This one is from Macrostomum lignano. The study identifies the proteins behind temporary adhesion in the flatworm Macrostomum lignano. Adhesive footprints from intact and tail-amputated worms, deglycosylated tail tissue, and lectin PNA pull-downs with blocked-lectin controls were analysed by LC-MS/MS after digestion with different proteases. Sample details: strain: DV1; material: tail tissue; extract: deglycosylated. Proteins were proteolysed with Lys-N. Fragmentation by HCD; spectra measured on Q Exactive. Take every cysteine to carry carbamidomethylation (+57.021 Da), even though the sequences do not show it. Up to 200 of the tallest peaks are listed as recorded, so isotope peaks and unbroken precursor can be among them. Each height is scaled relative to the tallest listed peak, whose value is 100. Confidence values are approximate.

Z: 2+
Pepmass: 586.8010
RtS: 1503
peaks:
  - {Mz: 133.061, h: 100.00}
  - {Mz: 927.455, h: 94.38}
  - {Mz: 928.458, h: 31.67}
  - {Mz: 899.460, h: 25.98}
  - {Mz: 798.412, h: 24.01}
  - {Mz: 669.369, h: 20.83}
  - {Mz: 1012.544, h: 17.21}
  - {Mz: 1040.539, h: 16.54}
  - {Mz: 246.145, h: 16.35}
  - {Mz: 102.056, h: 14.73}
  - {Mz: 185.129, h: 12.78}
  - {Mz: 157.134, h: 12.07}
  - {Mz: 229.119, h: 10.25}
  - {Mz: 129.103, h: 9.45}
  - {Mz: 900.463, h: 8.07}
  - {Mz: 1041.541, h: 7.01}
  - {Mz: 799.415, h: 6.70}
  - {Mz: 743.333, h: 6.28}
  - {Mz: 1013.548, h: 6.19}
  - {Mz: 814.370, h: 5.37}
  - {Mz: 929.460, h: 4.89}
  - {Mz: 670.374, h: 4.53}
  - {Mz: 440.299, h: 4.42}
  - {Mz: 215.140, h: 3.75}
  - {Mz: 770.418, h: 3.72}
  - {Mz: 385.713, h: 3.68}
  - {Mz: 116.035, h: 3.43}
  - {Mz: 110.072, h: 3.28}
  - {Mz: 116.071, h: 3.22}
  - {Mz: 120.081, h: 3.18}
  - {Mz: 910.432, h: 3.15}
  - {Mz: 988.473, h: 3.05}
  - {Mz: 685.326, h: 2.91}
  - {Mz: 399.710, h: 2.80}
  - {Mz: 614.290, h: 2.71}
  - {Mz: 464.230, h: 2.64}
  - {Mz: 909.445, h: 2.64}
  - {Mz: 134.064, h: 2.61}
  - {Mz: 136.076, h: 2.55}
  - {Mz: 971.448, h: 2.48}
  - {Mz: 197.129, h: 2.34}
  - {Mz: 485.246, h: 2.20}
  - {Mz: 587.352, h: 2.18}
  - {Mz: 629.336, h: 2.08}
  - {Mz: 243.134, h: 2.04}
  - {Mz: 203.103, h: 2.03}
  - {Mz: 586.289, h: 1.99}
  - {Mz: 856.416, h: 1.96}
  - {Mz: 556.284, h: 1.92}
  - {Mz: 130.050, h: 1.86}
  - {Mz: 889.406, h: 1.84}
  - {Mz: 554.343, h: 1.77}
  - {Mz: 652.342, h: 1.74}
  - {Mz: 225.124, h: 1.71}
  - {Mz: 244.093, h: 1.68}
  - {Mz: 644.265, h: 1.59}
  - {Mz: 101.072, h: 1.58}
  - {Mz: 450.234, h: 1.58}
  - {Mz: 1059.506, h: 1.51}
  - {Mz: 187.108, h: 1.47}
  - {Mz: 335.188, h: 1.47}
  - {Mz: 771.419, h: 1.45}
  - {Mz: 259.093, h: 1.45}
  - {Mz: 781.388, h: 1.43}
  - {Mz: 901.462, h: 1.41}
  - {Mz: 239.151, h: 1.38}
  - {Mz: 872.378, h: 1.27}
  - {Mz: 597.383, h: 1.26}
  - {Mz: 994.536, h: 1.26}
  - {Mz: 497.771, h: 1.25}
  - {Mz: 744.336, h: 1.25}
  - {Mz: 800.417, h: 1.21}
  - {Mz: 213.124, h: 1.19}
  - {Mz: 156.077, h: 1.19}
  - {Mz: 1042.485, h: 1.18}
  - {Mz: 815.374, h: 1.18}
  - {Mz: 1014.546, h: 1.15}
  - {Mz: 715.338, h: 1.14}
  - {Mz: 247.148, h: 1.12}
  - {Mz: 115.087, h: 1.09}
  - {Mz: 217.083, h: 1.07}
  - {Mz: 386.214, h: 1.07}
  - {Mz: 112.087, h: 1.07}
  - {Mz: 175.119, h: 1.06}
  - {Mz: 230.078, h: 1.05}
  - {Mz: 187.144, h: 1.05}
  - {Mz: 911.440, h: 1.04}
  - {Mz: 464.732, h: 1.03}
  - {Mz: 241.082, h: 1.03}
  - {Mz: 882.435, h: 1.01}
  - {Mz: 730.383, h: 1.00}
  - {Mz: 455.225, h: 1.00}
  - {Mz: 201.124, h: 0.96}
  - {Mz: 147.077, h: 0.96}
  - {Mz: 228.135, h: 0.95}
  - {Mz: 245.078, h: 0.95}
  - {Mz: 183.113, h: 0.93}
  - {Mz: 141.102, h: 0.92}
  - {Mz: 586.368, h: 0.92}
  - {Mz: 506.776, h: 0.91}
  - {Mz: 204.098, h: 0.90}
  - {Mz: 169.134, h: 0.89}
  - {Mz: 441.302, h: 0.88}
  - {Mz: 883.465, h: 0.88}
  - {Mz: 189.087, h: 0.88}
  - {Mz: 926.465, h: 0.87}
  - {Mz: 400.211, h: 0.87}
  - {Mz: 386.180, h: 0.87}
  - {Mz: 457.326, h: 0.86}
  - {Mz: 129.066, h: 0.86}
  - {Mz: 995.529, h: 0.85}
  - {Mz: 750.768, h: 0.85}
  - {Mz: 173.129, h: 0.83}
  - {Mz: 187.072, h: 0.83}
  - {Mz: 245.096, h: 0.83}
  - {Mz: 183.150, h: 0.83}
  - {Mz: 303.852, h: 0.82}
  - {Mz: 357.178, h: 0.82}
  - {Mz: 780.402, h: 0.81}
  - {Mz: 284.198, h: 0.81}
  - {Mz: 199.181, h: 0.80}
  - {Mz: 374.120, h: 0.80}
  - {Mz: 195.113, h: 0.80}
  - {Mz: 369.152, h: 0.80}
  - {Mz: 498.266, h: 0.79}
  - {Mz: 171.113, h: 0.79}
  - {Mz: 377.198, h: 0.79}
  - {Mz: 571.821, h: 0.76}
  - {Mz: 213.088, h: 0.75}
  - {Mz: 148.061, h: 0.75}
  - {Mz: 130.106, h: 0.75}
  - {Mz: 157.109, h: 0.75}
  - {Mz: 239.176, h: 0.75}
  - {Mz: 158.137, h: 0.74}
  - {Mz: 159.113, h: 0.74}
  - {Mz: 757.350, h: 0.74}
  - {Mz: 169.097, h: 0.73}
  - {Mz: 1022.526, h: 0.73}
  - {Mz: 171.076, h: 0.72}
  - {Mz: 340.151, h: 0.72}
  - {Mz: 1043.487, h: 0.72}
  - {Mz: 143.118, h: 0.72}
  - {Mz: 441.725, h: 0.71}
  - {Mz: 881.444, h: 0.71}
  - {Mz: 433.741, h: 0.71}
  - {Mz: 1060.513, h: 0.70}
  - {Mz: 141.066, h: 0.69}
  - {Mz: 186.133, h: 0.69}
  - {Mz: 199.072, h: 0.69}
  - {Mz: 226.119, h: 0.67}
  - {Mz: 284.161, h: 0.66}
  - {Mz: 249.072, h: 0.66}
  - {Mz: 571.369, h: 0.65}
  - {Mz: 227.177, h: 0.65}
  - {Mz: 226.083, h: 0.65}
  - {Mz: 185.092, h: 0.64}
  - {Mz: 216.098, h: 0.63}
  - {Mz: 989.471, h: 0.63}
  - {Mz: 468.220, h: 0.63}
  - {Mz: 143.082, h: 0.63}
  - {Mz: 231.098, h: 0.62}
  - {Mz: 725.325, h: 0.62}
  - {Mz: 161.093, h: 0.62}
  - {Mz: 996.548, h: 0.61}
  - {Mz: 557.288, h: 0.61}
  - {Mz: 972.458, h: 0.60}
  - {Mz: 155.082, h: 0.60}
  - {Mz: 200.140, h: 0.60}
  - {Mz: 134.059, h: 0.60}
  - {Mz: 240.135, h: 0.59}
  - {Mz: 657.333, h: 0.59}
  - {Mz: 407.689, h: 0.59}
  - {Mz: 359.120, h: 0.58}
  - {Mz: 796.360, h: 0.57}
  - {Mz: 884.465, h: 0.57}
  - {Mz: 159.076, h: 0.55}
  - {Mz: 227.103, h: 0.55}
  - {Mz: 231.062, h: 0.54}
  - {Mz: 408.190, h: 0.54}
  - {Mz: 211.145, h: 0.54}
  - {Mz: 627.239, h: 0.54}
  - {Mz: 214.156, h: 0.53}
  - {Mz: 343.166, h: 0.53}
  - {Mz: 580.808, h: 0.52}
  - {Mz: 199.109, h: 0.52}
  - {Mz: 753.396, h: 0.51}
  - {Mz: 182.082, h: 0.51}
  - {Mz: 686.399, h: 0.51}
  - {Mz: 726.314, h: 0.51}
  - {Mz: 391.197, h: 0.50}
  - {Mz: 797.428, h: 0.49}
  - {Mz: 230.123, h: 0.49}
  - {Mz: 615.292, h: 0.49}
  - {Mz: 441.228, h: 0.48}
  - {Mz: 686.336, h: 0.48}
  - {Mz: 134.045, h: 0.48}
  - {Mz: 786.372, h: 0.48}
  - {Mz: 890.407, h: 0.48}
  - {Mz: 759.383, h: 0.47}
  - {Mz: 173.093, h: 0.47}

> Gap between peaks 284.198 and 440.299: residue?
Gap: 156.101 | Match: arginine (R) | Residue mass: 156.101

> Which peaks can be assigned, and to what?
mz,ion
102.056,imm(E)
112.087,imm(R-17)
116.035,y1-17
133.061,y1
134.064,y1 M+1
143.118,internal-AV-28
157.134,a2
158.137,a2 M+1
171.113,internal-AV
185.129,b2
186.133,b2 M+1
215.140,internal-EL-28
217.083,internal-DE-28
225.124,internal-EL-18
228.135,y2-18
229.119,y2-17
230.078,internal-ND
230.123,y2-17 M+1
231.098,internal-EE-28
241.082,internal-EE-18
243.134,internal-EL
245.078,internal-DE
246.145,y2
247.148,y2 M+1
259.093,internal-EE
284.198,b3
335.188,b6(2+)
357.178,y3-18
359.120,internal-NDE
374.120,internal-DEE
386.180,internal-RND
391.197,b7-17(2+)
399.710,b7(2+)
400.211,b7(2+) M+1
440.299,b4
441.302,b4 M+1
455.225,b8-18(2+)
464.230,b8(2+)
464.732,b8(2+) M+1
485.246,internal-VRND
554.343,b5
652.342,b6-17
669.369,b6
670.374,b6 M+1
770.418,a7
771.419,a7 M+1
780.402,b7-18
781.388,b7-17
798.412,b7
799.415,b7 M+1
800.417,b7 M+2
872.378,y7-17
889.406,y7
890.407,y7 M+1
899.460,a8
900.463,a8 M+1
901.462,a8 M+2
909.445,b8-18
910.432,b8-17
911.440,b8-17 M+1
927.455,b8
928.458,b8 M+1
929.460,b8 M+2
971.448,y8-17
972.458,y8-17 M+1
988.473,y8
989.471,y8 M+1
1012.544,a9
1013.548,a9 M+1
1014.546,a9 M+2
1022.526,b9-18
1040.539,b9
1041.541,b9 M+1
1042.485,y9-17
1043.487,y9-17 M+1
1059.506,y9
1060.513,y9 M+1

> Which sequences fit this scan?
LAVRNDEELN, near certain

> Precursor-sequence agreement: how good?
Calc. m/z 586.7989, error +3.5 ppm.